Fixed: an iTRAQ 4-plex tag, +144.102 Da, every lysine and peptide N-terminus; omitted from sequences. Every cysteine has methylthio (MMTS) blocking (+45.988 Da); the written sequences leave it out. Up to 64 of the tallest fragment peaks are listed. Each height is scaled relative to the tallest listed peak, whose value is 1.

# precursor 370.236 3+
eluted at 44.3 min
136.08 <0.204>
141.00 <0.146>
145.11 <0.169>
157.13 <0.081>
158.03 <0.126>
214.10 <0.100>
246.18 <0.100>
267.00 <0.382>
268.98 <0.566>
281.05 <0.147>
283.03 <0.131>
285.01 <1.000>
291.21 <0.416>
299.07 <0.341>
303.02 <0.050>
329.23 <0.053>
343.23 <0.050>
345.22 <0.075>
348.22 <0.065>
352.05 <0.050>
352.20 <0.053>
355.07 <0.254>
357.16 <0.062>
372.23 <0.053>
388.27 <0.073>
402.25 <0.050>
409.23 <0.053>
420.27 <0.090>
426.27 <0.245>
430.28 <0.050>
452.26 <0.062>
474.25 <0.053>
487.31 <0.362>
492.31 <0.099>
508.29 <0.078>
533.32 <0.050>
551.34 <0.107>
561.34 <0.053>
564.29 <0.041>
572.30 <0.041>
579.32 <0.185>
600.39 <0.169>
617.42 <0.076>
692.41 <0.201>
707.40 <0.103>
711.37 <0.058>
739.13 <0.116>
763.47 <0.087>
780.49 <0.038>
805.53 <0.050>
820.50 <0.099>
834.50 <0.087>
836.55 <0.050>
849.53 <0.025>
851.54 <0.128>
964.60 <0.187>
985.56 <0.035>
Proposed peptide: IAYIGRK [98%]
Elemental formula: C46[13C]6H89N13[15N]2O11 | Matched intensity: 21% | Bonds covered: 4 of 6 | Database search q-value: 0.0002 | Taxon: Acidithiobacillus ferrooxidans | Order not fixed by the main ion series: I4-R6
Fragment matches:
136.08 <0.204> ?
141.00 <0.146> ?
145.11 <0.169> ?
157.13 <0.081> ?
158.03 <0.126> ?
214.10 <0.100> ?
246.18 <0.100> ?
267.00 <0.382> ?
268.98 <0.566> ?
281.05 <0.147> ?
283.03 <0.131> ?
285.01 <1.000> ?
291.21 <0.416> y1
299.07 <0.341> ?
303.02 <0.050> ?
329.23 <0.053> b2
343.23 <0.050> ?
345.22 <0.075> ?
348.22 <0.065> ?
352.05 <0.050> ?
352.20 <0.053> ?
355.07 <0.254> ?
357.16 <0.062> ?
372.23 <0.053> ?
388.27 <0.073> ?
402.25 <0.050> ?
409.23 <0.053> ?
420.27 <0.090> ?
426.27 <0.245> y6++
430.28 <0.050> ?
452.26 <0.062> ?
474.25 <0.053> ?
487.31 <0.362> y3-NH3
492.31 <0.099> ?
508.29 <0.078> ?
533.32 <0.050> ?
551.34 <0.107> ?
561.34 <0.053> ?
564.29 <0.041> ?
572.30 <0.041> ?
579.32 <0.185> ?
600.39 <0.169> y4-NH3
617.42 <0.076> y4
692.41 <0.201> ?
707.40 <0.103> ?
711.37 <0.058> ?
739.13 <0.116> ?
763.47 <0.087> y5-NH3
780.49 <0.038> y5
805.53 <0.050> ?
820.50 <0.099> ?
834.50 <0.087> y6-NH3
836.55 <0.050> ?
849.53 <0.025> ?
851.54 <0.128> y6
964.60 <0.187> ?
985.56 <0.035> ?

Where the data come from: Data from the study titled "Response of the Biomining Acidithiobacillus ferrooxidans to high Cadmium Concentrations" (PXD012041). Organism of origin: Acidithiobacillus ferrooxidans ATCC 53993. Sample conditions: strain: ATCC 53993; material: cells; itraq mix: control (114), adapted to 100 mM CdSO4 (115), 60 min shock in 75 mM CdSO4 (116). Protease: trypsin. Spectra from TripleTOF 5600.